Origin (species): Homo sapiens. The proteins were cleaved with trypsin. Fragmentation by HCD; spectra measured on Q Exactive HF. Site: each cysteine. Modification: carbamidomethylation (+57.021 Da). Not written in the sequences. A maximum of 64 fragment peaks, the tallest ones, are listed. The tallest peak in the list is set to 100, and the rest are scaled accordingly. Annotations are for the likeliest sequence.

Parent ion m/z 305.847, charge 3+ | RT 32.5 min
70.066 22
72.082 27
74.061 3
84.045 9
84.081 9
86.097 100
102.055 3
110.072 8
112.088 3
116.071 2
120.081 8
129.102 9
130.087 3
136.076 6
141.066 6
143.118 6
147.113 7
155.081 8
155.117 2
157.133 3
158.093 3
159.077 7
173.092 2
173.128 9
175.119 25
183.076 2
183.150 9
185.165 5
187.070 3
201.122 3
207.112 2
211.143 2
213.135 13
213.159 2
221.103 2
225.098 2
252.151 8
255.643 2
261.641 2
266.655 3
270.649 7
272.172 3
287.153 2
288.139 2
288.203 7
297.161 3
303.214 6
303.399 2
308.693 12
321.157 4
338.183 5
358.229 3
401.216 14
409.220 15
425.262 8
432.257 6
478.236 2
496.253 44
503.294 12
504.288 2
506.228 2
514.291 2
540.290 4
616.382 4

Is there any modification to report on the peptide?
No modifications to list.

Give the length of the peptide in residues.
Number of residues: 8.

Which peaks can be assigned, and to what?
y(1) 175.12 | y(2) 303.21 | y(3) 432.26 | y(4) 503.29 | y(4)^2 252.15 | y(5) 616.38 | y(5)^2 308.69 | y(6)^2 358.23 | y(1)-NH3 158.09 | b(2)-H2O 183.08 | a(1) 102.06 | a(2) 173.09 | int. VL-CO 185.17 | int. VL 213.16 | V immonium 72.08 | E-H2O immonium 84.05 | K-NH3 immonium 84.08 | L/I immonium 86.10 | R-NH3 immonium 112.09

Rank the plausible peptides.
EAVLAEKR (99%)

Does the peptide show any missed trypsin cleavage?
After K7; 1 in total.

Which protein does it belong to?
Pre-rRNA-processing protein TSR1 homolog (TSR1, Q2NL82), residues 66 to 73.

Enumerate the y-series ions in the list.
y1, y2, y3, y4, y5 and y6.

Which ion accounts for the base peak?
You are looking at L/I immonium at m/z 86.097, which corresponds to the immonium ion of leucine or isoleucine.